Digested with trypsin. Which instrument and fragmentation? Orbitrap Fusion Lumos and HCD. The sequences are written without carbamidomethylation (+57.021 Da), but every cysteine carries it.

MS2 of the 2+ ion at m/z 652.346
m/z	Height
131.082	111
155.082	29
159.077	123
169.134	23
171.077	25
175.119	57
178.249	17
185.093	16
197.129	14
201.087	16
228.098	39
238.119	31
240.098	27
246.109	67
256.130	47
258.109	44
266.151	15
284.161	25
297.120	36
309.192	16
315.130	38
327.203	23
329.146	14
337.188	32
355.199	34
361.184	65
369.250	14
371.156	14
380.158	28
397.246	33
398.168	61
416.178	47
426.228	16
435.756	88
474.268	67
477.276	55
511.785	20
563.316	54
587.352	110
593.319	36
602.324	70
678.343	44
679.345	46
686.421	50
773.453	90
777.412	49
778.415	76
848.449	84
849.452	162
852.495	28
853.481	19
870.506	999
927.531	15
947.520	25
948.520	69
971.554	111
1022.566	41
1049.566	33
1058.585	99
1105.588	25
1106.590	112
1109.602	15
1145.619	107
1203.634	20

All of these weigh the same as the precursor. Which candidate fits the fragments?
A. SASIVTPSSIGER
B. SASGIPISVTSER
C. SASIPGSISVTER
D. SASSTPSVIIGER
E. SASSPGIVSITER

D fits best. The number of matched b and y ions is 7 for A, 6 for B, 6 for C, 13 for D and 6 for E.

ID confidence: confident
Matched peaks:
a2	131.082
b2	159.077
y1	175.119
internal PS	185.093
b3-18	228.098
b3	246.109
internal PSV-18	266.151
internal PSV	284.161
b4-18	315.130
y3	361.184
internal PSVI	397.246
b5-18	416.178
y8^2	435.756
y4	474.268
y9-18^2	477.276
y5	587.352
y6	686.421
y7	773.453
y8-18	852.495
y8-17	853.481
y8	870.506
y9	971.554
y10	1058.585
y11	1145.619